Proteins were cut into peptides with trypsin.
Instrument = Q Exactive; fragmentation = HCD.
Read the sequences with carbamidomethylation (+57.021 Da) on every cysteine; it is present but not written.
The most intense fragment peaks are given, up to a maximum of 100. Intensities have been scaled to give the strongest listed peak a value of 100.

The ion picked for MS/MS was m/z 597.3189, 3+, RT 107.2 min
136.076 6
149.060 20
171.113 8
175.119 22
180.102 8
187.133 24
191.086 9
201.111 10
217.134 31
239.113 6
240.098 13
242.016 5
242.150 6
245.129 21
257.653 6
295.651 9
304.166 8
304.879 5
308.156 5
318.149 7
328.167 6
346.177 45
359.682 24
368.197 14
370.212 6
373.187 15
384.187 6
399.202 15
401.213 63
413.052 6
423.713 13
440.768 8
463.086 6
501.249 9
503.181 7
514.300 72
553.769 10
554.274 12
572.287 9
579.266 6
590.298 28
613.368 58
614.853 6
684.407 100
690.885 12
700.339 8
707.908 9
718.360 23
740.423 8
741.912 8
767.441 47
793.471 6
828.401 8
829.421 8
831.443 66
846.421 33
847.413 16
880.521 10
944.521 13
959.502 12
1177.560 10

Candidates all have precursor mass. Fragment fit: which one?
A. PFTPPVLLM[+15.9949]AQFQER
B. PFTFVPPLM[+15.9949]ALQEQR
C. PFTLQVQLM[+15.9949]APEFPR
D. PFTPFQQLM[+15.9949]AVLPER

Select D (PFTPFQQLM[+15.9949]AVLPER).

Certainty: 0.99
Fragment annotation: 171.113 internal AV, 175.119 y1, 201.111 y3 2+, 217.134 a2, 242.150 internal QL, 245.129 b2, 257.653 y4 2+, 304.166 y2, 318.149 internal M[+15.9949]AV, 328.167 b3-H2O, 346.177 b3, 370.212 internal QQL, 373.187 internal PFQ, 384.187 y3-NH3, 401.213 y3, 501.249 internal PFQQ, 514.300 y4, 572.287 b5-H2O, 590.298 b5, 613.368 y5, 684.407 y6, 700.339 b6-H2O, 718.360 b6, 767.441 y7-CH4SO, 828.401 b7-H2O, 831.443 y7, 846.421 b7, 880.521 y8-CH4SO, 944.521 y8, 959.502 b8, 1177.560 b10